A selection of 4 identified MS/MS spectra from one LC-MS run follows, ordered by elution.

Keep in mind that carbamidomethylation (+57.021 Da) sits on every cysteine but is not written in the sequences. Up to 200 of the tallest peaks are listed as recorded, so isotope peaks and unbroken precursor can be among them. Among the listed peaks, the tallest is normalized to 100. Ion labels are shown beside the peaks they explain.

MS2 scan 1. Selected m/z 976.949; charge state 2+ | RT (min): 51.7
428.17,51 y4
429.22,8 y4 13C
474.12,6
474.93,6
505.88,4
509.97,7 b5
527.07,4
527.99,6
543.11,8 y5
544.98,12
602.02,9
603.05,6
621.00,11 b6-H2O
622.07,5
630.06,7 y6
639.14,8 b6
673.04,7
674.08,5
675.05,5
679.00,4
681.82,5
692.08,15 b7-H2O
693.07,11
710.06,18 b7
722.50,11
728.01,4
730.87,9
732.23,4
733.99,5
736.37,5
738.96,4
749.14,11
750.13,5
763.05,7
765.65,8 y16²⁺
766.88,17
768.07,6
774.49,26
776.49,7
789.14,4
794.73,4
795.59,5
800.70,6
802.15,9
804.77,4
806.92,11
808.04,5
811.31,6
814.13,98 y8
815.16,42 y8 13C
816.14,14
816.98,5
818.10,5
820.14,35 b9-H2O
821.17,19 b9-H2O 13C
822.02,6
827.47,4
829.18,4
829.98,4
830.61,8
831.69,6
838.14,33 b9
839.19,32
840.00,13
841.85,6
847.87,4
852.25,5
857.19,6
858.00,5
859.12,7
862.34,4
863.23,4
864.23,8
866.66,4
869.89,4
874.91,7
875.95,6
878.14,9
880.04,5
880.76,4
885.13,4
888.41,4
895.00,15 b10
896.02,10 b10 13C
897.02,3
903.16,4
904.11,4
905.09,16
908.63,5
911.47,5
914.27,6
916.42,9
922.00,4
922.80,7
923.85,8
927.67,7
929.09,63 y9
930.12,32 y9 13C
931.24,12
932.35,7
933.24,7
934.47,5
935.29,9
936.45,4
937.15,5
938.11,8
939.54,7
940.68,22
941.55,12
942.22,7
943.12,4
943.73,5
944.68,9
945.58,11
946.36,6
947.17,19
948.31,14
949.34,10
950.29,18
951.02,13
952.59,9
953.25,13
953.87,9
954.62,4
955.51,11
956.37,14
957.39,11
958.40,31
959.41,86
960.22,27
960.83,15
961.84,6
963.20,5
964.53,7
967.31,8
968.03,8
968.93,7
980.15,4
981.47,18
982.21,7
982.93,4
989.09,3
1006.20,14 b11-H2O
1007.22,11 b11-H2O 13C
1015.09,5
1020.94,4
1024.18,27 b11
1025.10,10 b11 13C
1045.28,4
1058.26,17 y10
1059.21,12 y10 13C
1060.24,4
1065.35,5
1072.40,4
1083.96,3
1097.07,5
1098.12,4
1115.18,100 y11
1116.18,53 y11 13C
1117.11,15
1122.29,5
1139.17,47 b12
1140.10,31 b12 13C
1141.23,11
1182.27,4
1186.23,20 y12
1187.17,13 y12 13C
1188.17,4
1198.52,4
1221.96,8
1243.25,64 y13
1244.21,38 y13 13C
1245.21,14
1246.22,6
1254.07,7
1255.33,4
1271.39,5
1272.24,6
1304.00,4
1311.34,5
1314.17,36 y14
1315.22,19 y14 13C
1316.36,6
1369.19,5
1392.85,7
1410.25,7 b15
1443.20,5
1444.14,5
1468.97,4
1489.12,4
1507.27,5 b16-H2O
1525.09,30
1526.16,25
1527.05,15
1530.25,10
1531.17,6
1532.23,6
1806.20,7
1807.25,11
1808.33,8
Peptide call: GFAFSEAGAGEDPSSDPAIK, probability 0.99
Order not fixed by the main ion series: G1-F4, P13-S14, P17-K20

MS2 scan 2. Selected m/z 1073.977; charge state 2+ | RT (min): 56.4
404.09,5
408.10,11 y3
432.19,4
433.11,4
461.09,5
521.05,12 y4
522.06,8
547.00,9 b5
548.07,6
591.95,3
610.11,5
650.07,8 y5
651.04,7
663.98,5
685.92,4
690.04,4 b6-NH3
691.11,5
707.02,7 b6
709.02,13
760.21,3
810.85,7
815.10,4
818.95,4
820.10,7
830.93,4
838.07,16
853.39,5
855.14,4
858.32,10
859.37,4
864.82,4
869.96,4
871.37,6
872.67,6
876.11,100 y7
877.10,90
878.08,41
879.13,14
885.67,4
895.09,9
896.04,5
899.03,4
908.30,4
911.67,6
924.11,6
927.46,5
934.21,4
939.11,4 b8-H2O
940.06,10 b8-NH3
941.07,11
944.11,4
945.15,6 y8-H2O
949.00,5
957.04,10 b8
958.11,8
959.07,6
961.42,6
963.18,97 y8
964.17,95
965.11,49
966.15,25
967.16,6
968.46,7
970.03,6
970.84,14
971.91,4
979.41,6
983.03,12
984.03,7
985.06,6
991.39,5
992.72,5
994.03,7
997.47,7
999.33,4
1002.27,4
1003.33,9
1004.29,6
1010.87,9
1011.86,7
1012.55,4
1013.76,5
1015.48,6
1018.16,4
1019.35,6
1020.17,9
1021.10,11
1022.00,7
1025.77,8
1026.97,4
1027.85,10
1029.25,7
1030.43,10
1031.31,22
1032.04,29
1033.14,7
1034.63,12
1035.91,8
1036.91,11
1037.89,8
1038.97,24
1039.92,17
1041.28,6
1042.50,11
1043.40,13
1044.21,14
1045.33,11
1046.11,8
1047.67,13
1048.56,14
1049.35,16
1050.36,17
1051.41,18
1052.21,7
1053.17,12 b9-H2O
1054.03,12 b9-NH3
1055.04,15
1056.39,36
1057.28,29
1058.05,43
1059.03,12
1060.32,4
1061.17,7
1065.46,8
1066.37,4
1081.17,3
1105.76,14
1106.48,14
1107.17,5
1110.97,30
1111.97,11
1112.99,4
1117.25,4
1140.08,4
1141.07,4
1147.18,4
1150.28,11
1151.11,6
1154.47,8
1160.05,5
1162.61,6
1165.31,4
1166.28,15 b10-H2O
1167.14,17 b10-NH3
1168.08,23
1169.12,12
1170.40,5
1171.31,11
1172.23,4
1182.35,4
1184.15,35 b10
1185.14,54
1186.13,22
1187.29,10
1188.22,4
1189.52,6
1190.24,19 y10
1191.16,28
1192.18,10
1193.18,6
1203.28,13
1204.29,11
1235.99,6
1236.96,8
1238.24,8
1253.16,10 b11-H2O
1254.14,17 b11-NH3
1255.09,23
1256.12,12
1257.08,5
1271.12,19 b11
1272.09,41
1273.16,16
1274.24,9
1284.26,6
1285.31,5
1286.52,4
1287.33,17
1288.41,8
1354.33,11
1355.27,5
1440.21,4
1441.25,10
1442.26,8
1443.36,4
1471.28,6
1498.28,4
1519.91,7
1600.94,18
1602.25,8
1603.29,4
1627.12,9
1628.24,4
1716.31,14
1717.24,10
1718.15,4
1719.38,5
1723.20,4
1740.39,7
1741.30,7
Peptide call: FANVDCSYNLSPEELCTK, probability 0.99
Order not fixed by the main ion series: F1-D5, S7-Y8, N9-L10, P12-E13, C16-K18

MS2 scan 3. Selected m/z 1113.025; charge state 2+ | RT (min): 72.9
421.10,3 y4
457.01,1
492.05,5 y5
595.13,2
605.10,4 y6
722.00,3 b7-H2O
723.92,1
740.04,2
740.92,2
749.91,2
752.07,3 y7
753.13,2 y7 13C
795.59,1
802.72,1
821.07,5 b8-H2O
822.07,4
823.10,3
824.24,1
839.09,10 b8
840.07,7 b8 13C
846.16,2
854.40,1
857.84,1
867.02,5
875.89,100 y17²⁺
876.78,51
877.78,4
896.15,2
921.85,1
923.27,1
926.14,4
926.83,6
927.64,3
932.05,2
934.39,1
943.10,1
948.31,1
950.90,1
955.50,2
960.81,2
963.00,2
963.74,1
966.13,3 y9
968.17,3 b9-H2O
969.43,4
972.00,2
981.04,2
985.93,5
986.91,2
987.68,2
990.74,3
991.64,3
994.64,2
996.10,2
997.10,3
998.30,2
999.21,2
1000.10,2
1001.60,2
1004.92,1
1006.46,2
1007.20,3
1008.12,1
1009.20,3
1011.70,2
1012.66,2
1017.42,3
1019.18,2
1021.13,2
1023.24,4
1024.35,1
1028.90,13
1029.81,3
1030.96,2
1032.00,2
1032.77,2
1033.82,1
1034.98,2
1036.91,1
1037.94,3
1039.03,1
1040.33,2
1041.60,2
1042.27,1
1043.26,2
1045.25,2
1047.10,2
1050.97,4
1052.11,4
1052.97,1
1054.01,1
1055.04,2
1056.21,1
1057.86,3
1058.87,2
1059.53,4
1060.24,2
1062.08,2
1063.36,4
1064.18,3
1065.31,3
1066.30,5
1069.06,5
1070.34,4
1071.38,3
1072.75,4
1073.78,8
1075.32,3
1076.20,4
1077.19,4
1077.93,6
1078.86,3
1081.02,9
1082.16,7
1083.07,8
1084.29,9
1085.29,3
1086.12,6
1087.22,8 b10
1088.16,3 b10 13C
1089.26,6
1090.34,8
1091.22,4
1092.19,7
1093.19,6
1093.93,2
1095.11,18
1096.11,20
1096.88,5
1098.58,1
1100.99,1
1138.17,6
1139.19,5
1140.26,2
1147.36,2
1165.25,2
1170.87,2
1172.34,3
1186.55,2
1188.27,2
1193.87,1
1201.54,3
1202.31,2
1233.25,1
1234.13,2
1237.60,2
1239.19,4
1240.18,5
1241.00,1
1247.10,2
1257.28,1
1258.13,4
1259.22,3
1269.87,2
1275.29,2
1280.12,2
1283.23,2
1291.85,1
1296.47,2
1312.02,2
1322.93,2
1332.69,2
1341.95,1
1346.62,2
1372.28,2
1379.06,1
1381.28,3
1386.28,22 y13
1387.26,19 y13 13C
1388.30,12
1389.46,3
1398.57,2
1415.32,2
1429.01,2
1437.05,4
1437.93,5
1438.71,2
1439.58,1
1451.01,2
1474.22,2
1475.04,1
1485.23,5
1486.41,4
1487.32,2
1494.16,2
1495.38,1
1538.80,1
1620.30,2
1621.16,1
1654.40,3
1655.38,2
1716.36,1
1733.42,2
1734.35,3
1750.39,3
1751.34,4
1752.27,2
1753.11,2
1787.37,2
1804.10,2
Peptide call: EDETPPAVFTGDTLFIAGCGK, probability 0.99
Order not fixed by the main ion series: E1-T4, P5-V8, F9-T10, G11-D12, T13-L14, G18-K21

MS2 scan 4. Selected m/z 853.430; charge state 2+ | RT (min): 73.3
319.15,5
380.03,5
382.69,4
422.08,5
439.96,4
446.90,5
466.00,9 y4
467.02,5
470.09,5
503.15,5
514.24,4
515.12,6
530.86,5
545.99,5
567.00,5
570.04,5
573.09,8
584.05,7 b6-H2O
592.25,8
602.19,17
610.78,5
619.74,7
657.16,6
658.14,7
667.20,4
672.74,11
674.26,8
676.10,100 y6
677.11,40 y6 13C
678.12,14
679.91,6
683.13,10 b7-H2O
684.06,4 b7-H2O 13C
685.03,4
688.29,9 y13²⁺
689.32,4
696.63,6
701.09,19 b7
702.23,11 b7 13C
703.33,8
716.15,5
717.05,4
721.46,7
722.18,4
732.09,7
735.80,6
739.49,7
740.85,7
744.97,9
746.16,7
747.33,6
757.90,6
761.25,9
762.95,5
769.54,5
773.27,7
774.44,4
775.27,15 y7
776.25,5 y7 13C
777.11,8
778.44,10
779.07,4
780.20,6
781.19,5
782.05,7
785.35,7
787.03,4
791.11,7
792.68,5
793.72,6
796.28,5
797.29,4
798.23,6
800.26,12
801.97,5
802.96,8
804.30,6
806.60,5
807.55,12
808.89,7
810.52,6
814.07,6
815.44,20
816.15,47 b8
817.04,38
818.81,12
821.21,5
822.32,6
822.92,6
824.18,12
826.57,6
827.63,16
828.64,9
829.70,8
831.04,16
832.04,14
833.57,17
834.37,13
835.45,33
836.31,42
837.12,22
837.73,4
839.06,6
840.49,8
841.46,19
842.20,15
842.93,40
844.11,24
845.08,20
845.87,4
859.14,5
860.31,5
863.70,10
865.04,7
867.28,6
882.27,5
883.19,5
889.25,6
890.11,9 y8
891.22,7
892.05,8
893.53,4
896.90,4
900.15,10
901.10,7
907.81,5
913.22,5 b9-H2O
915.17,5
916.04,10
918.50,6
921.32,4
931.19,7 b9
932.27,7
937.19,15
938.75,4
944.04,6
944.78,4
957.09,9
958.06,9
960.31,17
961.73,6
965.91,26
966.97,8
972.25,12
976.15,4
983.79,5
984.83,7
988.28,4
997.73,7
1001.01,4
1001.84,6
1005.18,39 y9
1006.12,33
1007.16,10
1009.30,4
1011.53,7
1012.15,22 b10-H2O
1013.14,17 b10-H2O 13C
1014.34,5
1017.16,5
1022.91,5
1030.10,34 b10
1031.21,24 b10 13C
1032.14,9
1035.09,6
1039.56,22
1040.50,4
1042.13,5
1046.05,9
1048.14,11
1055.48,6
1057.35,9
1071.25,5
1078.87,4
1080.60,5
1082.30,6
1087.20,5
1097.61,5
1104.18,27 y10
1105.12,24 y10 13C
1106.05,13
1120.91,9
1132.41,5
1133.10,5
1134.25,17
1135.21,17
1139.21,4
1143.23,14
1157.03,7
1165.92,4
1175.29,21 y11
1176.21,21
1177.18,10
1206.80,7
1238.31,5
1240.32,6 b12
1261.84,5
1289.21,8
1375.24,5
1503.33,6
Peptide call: GCLSLAVDDVPIFDGK, probability 0.99
Order not fixed by the main ion series: G1-L3, S4-L5, P11-I12, F13-K16

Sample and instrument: Proteolysis: trypsin. Fragmented using CID. Fragment tolerance: 0.5 m/z.